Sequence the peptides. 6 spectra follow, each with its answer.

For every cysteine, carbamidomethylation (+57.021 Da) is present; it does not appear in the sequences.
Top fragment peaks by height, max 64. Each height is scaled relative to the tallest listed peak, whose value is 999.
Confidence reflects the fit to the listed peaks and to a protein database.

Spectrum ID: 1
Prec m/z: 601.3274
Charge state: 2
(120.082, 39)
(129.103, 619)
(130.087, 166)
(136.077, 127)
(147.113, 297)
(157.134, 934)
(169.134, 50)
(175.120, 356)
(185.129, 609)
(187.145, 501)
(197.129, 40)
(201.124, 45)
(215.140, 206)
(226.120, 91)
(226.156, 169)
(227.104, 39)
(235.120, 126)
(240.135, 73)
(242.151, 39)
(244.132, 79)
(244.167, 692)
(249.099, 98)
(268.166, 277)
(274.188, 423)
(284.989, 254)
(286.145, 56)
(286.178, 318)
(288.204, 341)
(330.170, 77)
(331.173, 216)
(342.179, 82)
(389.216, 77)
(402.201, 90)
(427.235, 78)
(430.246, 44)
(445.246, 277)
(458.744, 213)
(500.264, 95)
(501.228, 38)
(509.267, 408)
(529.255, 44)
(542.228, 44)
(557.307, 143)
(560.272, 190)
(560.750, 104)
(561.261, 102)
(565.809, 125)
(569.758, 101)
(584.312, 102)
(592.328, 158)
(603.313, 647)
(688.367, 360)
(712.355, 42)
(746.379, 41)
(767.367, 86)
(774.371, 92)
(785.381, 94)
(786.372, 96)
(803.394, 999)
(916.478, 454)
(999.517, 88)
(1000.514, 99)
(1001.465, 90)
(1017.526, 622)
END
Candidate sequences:
1. ALTIDKDNSPK | 0.99
Peaks accounted for: 129.103 -> y(1)-18, 130.087 -> y(1)-17, 147.113 -> y(1), 157.134 -> a(2), 185.129 -> b(2), 187.145 -> int(LT-28), 197.129 -> int(LT-18), 215.140 -> int(LT), 226.156 -> y(2)-18, 244.132 -> int(DK), 244.167 -> y(2), 268.166 -> b(3)-18, 286.178 -> b(3), 330.170 -> int(TID), 402.201 -> y(7)^2+, 427.235 -> y(4)-18, 445.246 -> y(4), 458.744 -> y(8)^2+, 500.264 -> y(9)-18^2+, 509.267 -> y(9)^2+, 560.272 -> y(5), 565.809 -> y(10)^2+, 592.328 -> precursor-18^2+, 688.367 -> y(6), 785.381 -> y(7)-18, 786.372 -> y(7)-17, 803.394 -> y(7), 916.478 -> y(8), 999.517 -> y(9)-18, 1000.514 -> y(9)-18 13C, 1017.526 -> y(9)

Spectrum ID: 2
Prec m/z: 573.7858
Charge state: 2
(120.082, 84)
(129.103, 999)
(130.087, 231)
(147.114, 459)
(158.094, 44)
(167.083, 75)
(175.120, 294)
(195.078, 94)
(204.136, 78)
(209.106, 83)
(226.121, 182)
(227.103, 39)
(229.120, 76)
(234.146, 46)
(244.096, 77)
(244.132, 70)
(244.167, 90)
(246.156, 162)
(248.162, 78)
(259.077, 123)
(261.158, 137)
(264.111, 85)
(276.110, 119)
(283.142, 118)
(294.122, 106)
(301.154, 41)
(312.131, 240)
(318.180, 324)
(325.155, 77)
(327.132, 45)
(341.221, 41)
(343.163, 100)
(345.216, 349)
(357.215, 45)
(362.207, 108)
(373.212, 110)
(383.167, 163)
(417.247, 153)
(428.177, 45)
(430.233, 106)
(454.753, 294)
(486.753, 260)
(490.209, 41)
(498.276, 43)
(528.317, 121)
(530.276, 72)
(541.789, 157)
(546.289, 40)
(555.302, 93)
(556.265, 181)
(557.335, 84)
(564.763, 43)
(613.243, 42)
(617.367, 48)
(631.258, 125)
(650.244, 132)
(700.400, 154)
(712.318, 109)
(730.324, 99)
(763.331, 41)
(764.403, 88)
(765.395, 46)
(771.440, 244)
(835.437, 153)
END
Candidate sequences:
1. SSHAM(+15.99)TVVGNK | 0.99
Peaks accounted for: 129.103 -> y(1)-18, 130.087 -> y(1)-17, 147.114 -> y(1), 244.132 -> y(2)-17, 261.158 -> y(2), 294.122 -> b(3)-18, 301.154 -> y(3)-17, 312.131 -> b(3), 318.180 -> y(3), 357.215 -> int(TVVG), 383.167 -> b(4), 417.247 -> y(4), 454.753 -> y(9)-64^2+, 486.753 -> y(9)^2+, 530.276 -> y(10)^2+, 541.789 -> precursor-64^2+, 613.243 -> b(6)-18, 617.367 -> y(6), 631.258 -> b(6), 700.400 -> y(7)-64, 712.318 -> b(7)-18, 730.324 -> b(7), 764.403 -> y(7), 765.395 -> b(8)-64, 771.440 -> y(8)-64, 835.437 -> y(8)

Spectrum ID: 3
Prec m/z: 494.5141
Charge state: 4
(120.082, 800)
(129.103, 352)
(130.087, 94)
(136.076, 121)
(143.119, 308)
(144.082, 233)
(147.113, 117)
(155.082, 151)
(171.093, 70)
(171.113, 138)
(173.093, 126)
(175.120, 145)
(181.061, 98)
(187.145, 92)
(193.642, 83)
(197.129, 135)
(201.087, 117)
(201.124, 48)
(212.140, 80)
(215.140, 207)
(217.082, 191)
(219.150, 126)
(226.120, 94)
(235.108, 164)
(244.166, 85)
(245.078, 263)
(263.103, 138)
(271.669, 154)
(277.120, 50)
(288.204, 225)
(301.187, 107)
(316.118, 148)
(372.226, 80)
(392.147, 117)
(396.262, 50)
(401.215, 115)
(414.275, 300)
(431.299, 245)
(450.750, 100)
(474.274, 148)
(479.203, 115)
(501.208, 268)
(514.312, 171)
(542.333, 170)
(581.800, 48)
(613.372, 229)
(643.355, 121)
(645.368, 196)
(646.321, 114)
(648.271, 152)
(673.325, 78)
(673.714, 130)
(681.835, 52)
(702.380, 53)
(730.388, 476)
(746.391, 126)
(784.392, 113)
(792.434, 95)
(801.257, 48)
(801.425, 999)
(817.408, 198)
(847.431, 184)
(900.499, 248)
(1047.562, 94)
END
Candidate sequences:
1. KTAIQAAEDFVASENRPK | 0.99
Peaks accounted for: 120.082 -> immonium F, 129.103 -> y(1)-18, 130.087 -> y(1)-17, 143.119 -> int(VA-28), 147.113 -> y(1), 155.082 -> int(TA-18), 171.113 -> int(VA), 173.093 -> int(TA), 201.087 -> int(AE), 212.140 -> b(2)-18, 217.082 -> int(SE), 235.108 -> int(DF-28), 244.166 -> y(2), 245.078 -> int(ED), 263.103 -> int(DF), 271.669 -> b(5)^2+, 301.187 -> b(3), 316.118 -> int(AED), 392.147 -> int(EDF), 396.262 -> b(4)-18, 401.215 -> y(7)^2+, 414.275 -> b(4), 450.750 -> y(8)^2+, 514.312 -> y(4), 542.333 -> b(5), 581.800 -> y(10)^2+, 613.372 -> b(6), 643.355 -> y(5), 646.321 -> y(11)^2+, 673.325 -> y(12)-17^2+, 681.835 -> y(12)^2+, 730.388 -> y(6), 784.392 -> y(7)-17, 801.425 -> y(7), 900.499 -> y(8), 1047.562 -> y(9)

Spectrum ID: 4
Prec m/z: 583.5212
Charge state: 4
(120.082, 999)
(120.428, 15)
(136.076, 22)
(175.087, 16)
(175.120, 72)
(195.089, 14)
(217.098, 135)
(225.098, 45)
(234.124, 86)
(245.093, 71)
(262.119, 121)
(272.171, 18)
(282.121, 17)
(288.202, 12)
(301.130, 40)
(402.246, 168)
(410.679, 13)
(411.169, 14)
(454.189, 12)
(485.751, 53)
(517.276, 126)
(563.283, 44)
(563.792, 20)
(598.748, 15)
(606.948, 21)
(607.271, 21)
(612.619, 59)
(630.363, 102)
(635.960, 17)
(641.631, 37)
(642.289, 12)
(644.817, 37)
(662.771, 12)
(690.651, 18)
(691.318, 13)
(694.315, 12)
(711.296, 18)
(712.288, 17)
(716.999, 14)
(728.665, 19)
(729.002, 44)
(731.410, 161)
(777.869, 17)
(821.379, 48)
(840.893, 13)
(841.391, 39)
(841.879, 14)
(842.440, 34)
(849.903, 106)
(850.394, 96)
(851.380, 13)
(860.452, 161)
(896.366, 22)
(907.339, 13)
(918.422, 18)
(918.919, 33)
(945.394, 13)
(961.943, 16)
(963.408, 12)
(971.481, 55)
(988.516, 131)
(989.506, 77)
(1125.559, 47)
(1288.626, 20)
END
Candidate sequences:
1. FNFSHGSHEYHQETLDNLR | 0.99
Peaks accounted for: 120.082 -> immonium F, 136.076 -> immonium Y, 175.120 -> y(1), 195.089 -> int(HG), 225.098 -> int(SH), 234.124 -> a(2), 245.093 -> b(2)-17, 262.119 -> b(2), 282.121 -> int(SHG), 288.202 -> y(2), 301.130 -> int(YH), 402.246 -> y(3), 485.751 -> y(8)-18^2+, 517.276 -> y(4), 563.283 -> y(9)^2+, 612.619 -> y(15)^3+, 630.363 -> y(5), 641.631 -> y(16)^3+, 644.817 -> y(10)^2+, 690.651 -> y(17)^3+, 728.665 -> y(18)^3+, 729.002 -> y(18)^3+ 13C, 731.410 -> y(6), 777.869 -> y(12)^2+, 821.379 -> y(13)^2+, 840.893 -> y(14)-18^2+, 841.391 -> y(14)-17^2+, 842.440 -> y(7)-18, 849.903 -> y(14)^2+, 860.452 -> y(7), 896.366 -> b(8)-18, 918.422 -> y(15)^2+, 918.919 -> y(15)^2+ 13C, 961.943 -> y(16)^2+, 971.481 -> y(8)-17, 988.516 -> y(8), 1125.559 -> y(9), 1288.626 -> y(10)

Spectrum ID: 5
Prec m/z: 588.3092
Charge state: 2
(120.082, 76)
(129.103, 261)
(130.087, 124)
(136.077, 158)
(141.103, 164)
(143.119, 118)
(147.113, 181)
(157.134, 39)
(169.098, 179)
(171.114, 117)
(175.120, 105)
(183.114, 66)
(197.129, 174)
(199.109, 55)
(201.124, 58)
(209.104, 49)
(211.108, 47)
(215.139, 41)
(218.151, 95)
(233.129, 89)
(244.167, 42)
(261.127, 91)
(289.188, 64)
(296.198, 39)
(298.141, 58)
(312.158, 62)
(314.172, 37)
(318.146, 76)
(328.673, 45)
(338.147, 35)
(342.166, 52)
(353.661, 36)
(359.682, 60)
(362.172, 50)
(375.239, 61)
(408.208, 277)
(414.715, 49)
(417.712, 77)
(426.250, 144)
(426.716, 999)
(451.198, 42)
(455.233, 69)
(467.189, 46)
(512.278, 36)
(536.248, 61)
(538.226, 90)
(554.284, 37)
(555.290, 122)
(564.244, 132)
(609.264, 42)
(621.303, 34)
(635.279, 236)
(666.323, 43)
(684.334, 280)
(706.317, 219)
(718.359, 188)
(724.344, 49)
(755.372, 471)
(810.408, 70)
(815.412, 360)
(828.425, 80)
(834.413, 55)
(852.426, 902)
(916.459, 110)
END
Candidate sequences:
1. (-17.03)-QVIPAEEHAAK | 0.99
Peaks accounted for: 129.103 -> y(1)-18, 130.087 -> y(1)-17, 141.103 -> int(PA-28), 147.113 -> y(1), 169.098 -> int(PA), 183.114 -> a(2), 201.124 -> y(2)-17, 209.104 -> int(HA), 211.108 -> b(2), 218.151 -> y(2), 289.188 -> y(3), 296.198 -> a(3), 298.141 -> int(PAE), 338.147 -> int(EHA), 417.712 -> y(8)-18^2+, 426.250 -> y(4), 426.716 -> y(8)^2+, 467.189 -> int(AEEH), 555.290 -> y(5), 564.244 -> int(PAEEH), 635.279 -> int(PAEEHA), 666.323 -> y(6)-18, 684.334 -> y(6), 755.372 -> y(7), 834.413 -> y(8)-18, 852.426 -> y(8)

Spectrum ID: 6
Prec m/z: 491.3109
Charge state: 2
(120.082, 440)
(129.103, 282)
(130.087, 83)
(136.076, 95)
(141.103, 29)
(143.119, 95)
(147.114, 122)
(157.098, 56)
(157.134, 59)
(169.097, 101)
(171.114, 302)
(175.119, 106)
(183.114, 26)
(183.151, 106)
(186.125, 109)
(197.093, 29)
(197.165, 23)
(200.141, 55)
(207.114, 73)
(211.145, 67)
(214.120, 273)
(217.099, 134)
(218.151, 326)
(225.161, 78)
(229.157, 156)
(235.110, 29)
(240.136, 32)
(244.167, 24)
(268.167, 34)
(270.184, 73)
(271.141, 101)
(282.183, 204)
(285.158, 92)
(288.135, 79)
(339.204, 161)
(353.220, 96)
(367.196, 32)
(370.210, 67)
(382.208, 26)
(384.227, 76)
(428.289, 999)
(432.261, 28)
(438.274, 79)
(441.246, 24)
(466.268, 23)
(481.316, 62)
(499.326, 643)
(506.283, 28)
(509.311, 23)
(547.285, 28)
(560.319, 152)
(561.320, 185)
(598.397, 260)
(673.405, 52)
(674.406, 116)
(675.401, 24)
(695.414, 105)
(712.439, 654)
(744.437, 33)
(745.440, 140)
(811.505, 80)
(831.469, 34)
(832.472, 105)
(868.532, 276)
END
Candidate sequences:
1. LGVNVAPIAK | 0.99
Peaks accounted for: 129.103 -> y(1)-18, 130.087 -> y(1)-17, 141.103 -> int(AP-28), 143.119 -> a(2), 147.114 -> y(1), 157.098 -> int(GV), 169.097 -> int(AP), 171.114 -> b(2), 183.151 -> int(PI-28), 186.125 -> int(VN-28), 200.141 -> y(2)-18, 211.145 -> int(PI), 214.120 -> int(VN), 218.151 -> y(2), 268.167 -> int(VAP), 270.184 -> b(3), 271.141 -> int(GVN), 282.183 -> int(API), 285.158 -> int(NVA), 353.220 -> int(APIA), 367.196 -> b(4)-17, 370.210 -> int(GVNV), 382.208 -> int(NVAP), 384.227 -> b(4), 428.289 -> y(4), 466.268 -> b(5)-17, 499.326 -> y(5), 598.397 -> y(6), 695.414 -> y(7)-17, 712.439 -> y(7), 811.505 -> y(8), 868.532 -> y(9)

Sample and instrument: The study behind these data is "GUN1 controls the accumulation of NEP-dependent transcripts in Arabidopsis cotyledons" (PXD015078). The sample material stems from Arabidopsis thaliana. Proteins were digested with trypsin. Acquisition instrument: Q Exactive.